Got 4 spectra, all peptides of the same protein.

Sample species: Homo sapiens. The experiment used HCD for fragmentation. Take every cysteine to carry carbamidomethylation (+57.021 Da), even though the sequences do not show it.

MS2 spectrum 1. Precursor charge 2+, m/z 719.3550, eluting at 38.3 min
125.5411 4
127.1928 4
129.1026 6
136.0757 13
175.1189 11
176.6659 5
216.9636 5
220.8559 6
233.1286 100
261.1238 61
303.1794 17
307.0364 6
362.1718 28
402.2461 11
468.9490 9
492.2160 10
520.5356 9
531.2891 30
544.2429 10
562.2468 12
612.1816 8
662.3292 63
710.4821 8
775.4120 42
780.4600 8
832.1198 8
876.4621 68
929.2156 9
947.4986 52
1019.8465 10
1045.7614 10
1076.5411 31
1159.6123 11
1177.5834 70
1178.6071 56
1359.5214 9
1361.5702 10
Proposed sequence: PYTEATIMEVQR (99%)
Fragment ions: [(136.0757, "imm. Y"), (175.1189, "y1"), (233.1286, "a2"), (261.1238, "b2"), (303.1794, "y2"), (362.1718, "b3"), (402.2461, "y3"), (531.2891, "y4"), (544.2429, "b5-H2O"), (562.2468, "b5"), (662.3292, "y5"), (775.4120, "y6"), (876.4621, "y7"), (947.4986, "y8"), (1076.5411, "y9"), (1177.5834, "y10")]

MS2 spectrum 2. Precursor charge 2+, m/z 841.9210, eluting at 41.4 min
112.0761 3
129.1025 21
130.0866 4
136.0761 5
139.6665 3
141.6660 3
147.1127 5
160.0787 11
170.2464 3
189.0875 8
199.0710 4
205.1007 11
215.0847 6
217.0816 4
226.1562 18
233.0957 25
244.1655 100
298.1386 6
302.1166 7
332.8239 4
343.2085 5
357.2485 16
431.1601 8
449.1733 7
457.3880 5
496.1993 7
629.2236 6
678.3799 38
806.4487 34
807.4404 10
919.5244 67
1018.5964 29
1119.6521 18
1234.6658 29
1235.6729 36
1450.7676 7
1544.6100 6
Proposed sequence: MTSEN[Deamidated]TVLQGYTIPK (99%)
Fragment ions: [(129.1025, "y1-H2O"), (130.0866, "y1-NH3"), (136.0761, "imm. Y"), (147.1127, "y1"), (189.0875, "internal TS"), (199.0710, "internal SE-H2O"), (205.1007, "a2"), (215.0847, "b2-H2O"), (217.0816, "internal SE"), (226.1562, "y2-H2O"), (233.0957, "b2"), (244.1655, "y2"), (302.1166, "b3-H2O"), (357.2485, "y3"), (431.1601, "b4-H2O"), (449.1733, "b4"), (678.3799, "y6"), (806.4487, "y7"), (919.5244, "y8"), (1018.5964, "y9"), (1119.6521, "y10"), (1234.6658, "y11"), (1235.6729, "y11 iso1"), (1450.7676, "y13")]

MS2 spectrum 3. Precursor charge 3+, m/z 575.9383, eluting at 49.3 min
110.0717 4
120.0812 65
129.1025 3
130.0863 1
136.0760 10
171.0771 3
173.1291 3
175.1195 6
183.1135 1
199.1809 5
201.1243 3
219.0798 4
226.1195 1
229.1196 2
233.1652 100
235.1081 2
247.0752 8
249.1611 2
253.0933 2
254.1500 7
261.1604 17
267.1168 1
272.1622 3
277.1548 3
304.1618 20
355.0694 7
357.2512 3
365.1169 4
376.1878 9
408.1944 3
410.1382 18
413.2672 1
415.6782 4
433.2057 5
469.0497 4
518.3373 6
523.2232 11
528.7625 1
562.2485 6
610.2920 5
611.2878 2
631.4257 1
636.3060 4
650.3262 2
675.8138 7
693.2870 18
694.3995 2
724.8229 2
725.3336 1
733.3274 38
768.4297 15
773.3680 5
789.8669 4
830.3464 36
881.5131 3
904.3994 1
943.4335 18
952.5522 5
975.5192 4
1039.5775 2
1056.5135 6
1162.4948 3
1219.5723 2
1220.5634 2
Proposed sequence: FIDMYLLHMEEER (99%)
Fragment ions: [(110.0717, "imm. H"), (120.0812, "imm. F"), (136.0760, "imm. Y"), (175.1195, "y1"), (201.1243, "internal ID-CO"), (219.0798, "internal DM-CO"), (229.1196, "internal ID"), (233.1652, "a2"), (247.0752, "internal DM"), (249.1611, "internal YL-CO"), (261.1604, "b2"), (277.1548, "internal YL"), (304.1618, "y2"), (376.1878, "b3"), (408.1944, "internal MYL"), (410.1382, "internal DMY"), (415.6782, "y6²⁺"), (433.2057, "y3"), (523.2232, "internal IDMY"), (528.7625, "y8²⁺"), (562.2485, "y4"), (610.2920, "y9²⁺"), (675.8138, "y10²⁺"), (693.2870, "y5"), (733.3274, "y11²⁺"), (789.8669, "y12²⁺"), (830.3464, "y6"), (943.4335, "y7"), (1056.5135, "y8"), (1219.5723, "y9")]

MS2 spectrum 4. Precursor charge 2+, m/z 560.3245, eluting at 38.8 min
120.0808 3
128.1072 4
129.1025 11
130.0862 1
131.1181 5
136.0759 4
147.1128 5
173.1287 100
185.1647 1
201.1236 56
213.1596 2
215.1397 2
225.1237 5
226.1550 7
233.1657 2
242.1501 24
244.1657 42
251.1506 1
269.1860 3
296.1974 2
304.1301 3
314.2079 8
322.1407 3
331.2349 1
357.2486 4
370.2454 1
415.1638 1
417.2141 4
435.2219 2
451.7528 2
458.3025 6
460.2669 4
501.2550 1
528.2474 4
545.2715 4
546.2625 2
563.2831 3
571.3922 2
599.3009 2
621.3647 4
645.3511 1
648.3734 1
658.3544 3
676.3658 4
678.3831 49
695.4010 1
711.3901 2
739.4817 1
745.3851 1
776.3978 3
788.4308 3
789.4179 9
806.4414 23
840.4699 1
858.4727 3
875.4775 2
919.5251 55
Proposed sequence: TVLQGYTIPK (99%)
Fragment ions: [(129.1025, "y1-H2O"), (130.0862, "y1-NH3"), (136.0759, "imm. Y"), (147.1128, "y1"), (173.1287, "a2"), (185.1647, "internal VL-CO"), (201.1236, "b2"), (213.1596, "internal VL"), (215.1397, "internal TI"), (226.1550, "y2-H2O"), (242.1501, "internal LQ"), (244.1657, "y2"), (296.1974, "b3-H2O"), (304.1301, "internal GYT-H2O"), (314.2079, "b3"), (322.1407, "internal GYT"), (357.2486, "y3"), (435.2219, "internal GYTI"), (451.7528, "y8-NH3²⁺"), (458.3025, "y4"), (460.2669, "y8²⁺"), (621.3647, "y5"), (678.3831, "y6"), (745.3851, "b7-H2O"), (788.4308, "y7-H2O"), (789.4179, "y7-NH3"), (806.4414, "y7"), (858.4727, "b8-H2O"), (919.5251, "y8")]

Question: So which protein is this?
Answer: Cytochrome P450 2U1 (CYP2U1, Q7Z449).

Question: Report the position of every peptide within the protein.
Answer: FIDMYLLHMEEER (317-329), PYTEATIMEVQR (401-412), MTSENTVLQGYTIPK (424-438), TVLQGYTIPK (429-438).

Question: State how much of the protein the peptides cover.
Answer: Residue count: 40 covered of 544 total (7%).